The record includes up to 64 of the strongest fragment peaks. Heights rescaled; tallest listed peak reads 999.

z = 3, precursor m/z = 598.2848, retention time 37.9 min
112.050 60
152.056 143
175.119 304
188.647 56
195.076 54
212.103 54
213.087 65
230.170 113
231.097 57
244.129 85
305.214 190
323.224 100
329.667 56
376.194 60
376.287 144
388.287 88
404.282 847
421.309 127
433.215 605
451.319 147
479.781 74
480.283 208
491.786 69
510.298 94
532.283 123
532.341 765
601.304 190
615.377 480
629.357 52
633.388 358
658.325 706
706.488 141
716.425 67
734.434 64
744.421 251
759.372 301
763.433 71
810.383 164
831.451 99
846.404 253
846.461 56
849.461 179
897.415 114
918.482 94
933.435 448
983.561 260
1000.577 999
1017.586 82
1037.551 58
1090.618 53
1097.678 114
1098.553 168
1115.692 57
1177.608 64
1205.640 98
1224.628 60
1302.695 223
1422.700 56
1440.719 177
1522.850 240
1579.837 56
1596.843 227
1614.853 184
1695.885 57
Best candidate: (tmtpro)-VQTESSTGS(ph)VGSNR - 0.99
Formula: C62[13C]7H119N20[15N]2O31P | Calculated monoisotopic mass: 1791.8325 Da | Precursor error: +0.1 ppm | Explained intensity: 56% | Backbone bonds with an ion: 9 of 13 | Observed mass: 1791.833 Da | Residues whose order the peaks leave open: E4-S5, S6-T7, G8-S9, S12-N13
Peak assignments: 175.119 [y1]; 213.087 [TE-H2O internal]; 231.097 [TE internal]; 244.129 [VGS internal]; 305.214 [whole tag]; 329.667 [y7-H3PO4²⁺]; 376.194 [y3]; 376.287 [a1]; 404.282 [b1]; 433.215 [y4]; 532.283 [y5]; 532.341 [b2]; 601.304 [y6-H3PO4]; 615.377 [b3-H2O]; 633.388 [b3]; 658.325 [y7-H3PO4]; 744.421 [b4-H2O]; 759.372 [y8-H3PO4]; 831.451 [b5-H2O]; 846.404 [y9-H3PO4]; 849.461 [b5]; 918.482 [b6-H2O]; 933.435 [y10-H3PO4]; 1037.551 [b7]

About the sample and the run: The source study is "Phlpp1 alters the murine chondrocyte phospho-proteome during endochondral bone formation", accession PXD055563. The sample was prepared from Mus musculus. Sample details: material: chondrocytes; extract: phosphopeptide enriched (Fe-NTA); fraction: 11. Enzyme: trypsin. Instrument for these spectra: Orbitrap Fusion Lumos.